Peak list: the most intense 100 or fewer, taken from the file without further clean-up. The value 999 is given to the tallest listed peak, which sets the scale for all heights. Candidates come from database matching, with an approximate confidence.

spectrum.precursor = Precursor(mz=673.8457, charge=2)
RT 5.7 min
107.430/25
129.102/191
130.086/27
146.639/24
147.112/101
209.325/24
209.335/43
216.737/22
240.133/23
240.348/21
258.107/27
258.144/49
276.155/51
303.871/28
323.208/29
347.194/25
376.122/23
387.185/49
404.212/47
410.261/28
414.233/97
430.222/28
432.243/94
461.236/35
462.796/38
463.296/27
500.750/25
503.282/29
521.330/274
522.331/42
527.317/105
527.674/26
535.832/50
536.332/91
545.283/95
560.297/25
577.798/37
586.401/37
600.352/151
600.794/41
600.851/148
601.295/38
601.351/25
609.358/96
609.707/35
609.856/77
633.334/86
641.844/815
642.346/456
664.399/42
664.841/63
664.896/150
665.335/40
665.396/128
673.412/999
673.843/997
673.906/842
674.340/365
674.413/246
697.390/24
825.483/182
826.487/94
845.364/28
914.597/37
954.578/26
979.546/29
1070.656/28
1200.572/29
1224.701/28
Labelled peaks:
673.843  prec^2
641.844  prec-CH4SO^2
642.346  prec-CH4SO^2 13C
674.340  prec^2 13C
129.102  y1-H2O
147.112  y1
414.233  b3-H2O
432.243  b3
664.841  prec-H2O^2
276.155  y2
258.144  y2-H2O
387.185  y4-NH3
404.212  y4
600.794  b13^2
601.295  b13^2 13C
461.236  y5
1200.572  b13
130.086  y1-NH3
500.750  b11^2
347.194  y3
First choice: KRM[Oxidation]GPGATAGGAEK (confidence 90%)
Monoisotopic mass: 1345.6772 Da
Matched intensity: 43%
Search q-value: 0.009
Organism: Homo sapiens
Precursor neutral mass: 1345.677 Da
Residues the ladder does not order: K1-M3, G4-A9

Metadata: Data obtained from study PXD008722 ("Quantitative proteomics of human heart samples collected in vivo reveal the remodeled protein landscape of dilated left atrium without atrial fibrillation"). Sample from Homo sapiens. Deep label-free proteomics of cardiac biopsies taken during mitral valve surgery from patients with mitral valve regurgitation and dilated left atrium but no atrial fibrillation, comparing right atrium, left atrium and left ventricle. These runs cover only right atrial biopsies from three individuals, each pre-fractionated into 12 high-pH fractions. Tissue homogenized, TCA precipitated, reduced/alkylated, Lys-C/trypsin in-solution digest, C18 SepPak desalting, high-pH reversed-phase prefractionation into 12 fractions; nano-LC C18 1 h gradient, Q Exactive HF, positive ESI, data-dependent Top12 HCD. Experimental condition: material: right atrium biopsy; clinical group: mitral valve regurgitation; fraction: 1. Digestion enzyme: trypsin. The experiment used HCD for fragmentation.